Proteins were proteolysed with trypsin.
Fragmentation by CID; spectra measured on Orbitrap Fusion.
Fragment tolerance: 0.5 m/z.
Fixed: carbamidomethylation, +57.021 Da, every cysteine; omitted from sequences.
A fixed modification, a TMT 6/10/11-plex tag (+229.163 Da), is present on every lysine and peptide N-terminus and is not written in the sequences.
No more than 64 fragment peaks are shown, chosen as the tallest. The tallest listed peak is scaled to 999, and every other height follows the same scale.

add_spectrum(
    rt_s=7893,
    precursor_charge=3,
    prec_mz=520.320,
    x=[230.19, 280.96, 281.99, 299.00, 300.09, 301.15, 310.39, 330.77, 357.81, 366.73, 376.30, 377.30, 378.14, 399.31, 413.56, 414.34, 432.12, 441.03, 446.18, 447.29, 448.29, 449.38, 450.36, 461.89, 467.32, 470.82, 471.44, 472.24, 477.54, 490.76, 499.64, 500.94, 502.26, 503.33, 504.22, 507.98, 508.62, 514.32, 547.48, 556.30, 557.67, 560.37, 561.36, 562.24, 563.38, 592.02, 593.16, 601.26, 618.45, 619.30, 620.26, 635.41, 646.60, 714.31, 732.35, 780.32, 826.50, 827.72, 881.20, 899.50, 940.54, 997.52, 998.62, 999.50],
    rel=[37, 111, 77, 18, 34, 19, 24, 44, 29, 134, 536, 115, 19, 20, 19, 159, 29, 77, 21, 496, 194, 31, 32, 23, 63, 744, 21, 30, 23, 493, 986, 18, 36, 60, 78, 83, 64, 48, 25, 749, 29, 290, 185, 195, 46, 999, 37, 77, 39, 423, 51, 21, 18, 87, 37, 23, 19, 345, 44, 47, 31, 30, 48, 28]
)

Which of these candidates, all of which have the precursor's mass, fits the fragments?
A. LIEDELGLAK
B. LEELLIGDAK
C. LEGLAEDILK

Candidate B. b and y ions with a match: 5 for A, 14 for B and 2 for C.

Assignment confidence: confident, 99%
Peaks accounted for:
592.02	b9^2
499.64	b7^2
470.82	b6^2
376.30	y1
447.29	y2
619.30	y4
562.24	y3
448.29	y2 M+1
414.34	b5^2 or y6-18^2
366.73	y5^2
377.30	y1 M+1
714.31	b4
620.26	y4 M+1
563.38	y3 M+1
732.35	y5
940.54	b6
997.52	b7
472.24	b2